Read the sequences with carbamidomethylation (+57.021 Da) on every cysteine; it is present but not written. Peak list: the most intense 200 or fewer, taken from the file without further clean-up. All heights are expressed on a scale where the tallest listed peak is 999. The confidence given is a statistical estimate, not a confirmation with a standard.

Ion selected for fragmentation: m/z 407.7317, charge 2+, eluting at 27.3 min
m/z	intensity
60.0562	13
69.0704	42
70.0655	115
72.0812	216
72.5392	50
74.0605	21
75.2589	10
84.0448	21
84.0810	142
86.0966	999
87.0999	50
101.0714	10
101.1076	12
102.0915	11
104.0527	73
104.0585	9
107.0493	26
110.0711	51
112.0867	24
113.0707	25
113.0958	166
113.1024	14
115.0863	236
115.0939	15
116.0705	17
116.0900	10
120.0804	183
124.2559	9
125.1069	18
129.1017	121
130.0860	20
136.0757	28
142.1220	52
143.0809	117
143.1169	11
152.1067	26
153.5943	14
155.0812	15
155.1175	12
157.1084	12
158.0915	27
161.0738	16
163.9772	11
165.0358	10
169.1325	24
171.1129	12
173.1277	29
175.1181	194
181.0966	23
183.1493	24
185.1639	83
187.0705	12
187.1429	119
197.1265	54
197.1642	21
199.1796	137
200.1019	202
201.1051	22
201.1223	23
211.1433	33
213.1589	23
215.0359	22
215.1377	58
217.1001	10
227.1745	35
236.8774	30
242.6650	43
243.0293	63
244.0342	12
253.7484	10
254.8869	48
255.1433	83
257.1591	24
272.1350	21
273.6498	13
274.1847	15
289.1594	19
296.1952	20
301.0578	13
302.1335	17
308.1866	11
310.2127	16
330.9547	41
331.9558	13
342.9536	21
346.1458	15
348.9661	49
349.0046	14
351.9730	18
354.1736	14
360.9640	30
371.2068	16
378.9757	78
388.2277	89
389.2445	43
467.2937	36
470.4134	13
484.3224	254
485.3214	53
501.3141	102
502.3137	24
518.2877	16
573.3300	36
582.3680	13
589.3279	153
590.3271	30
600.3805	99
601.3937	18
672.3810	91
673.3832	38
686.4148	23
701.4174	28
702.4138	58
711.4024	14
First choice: AAGMPLVR, 98%
Elemental formula: C35H63N11O9S
Monoisotopic mass: 813.4531 Da
Explained intensity: 49%
Bonds covered: 5 of 7
Protein's organism: Nitrospira moscoviensis
Neutral mass: 813.449 Da
Order not shown by the fragments: P5-L6
Assignments: 70.0655 [Imm-P], 72.0812 [Imm-V], 86.0966 [Imm-L/I], 87.0999 [Imm-L/I iso1], 104.0527 [Imm-M], 112.0867 [Imm-R-NH3], 115.0863 [a2+], 116.0900 [a2+ iso1], 143.0809 [b2+], 157.1084 [y1-H2O+], 158.0915 [y1-NH3+], 175.1181 [y1+], 183.1493 [int. PL-CO], 185.1639 [int. LV-CO], 200.1019 [b3+], 201.1051 [b3+ iso1], 211.1433 [int. PL], 213.1589 [int. LV], 242.6650 [y4++], 257.1591 [y2-NH3+], 274.1847 [y2+], 308.1866 [y5++], 310.2127 [int. PLV], 467.2937 [y4-NH3+], 484.3224 [y4+], 485.3214 [y4+ iso1], 672.3810 [y6+], 673.3832 [y6+ iso1]

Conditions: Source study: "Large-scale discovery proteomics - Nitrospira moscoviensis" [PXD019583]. The material is from Nitrospira moscoviensis. The digesting enzyme was trypsin. Source instrument: Q Exactive.